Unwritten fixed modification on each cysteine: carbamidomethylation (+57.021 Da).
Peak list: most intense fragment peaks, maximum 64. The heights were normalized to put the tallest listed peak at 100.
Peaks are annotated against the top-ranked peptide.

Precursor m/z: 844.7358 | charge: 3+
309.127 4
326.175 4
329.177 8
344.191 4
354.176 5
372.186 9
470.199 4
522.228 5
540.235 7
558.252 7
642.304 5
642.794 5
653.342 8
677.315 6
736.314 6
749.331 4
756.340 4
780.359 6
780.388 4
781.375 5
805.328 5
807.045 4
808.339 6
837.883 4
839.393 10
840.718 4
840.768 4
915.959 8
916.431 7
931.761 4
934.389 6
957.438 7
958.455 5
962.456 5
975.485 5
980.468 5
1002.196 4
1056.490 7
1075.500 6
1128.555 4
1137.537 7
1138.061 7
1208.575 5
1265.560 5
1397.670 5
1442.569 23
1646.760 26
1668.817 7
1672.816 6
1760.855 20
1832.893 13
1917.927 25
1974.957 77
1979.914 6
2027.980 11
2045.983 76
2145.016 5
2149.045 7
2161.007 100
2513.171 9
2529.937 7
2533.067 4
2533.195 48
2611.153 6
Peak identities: 677.315 y7, 1075.500 y10, 642.304 y12^2, 780.359 y14^2, 1646.760 y15, 915.959 y17^2, 1917.927 y18, 1974.957 y19, 2045.983 y20, 2161.007 y21, 1137.537 y22^2, 372.186 b5, 558.252 b7, 1265.560 y12-H2O, 2027.980 y20-H2O, 1128.555 y22-H2O^2, 354.176 b5-H2O, 540.235 b7-H2O, 344.191 a5
Shortlist:
1) GGSGLN(+0.98)AGSALSYIHANHFTEAGGSR (confidence 85%)
2) another sequence or form (confidence 15%)
Mods: deamidation on N6
Elemental formula: C107H162N34O38
Calculated monoisotopic mass: 2531.1789 Da
Error: +2.6 ppm
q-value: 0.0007
From protein: Collagen alpha-3(VI) chain (Col6a3, E9PWQ3)
Observed mass: 2531.186 Da

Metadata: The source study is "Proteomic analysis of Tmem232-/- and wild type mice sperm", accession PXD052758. The sample is from Mus musculus. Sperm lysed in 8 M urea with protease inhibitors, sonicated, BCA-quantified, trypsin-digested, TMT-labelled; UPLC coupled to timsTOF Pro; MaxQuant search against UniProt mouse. Sample details: material: sperm from caudal epididymis; time: 8 weeks old; multiplexed genotypes: Tmem232 knockout and wild type. The peptides come from proteins digested with trypsin. Spectra were acquired on timsTOF Pro. The software merged each recognised isotope cluster into one peak at charge 1.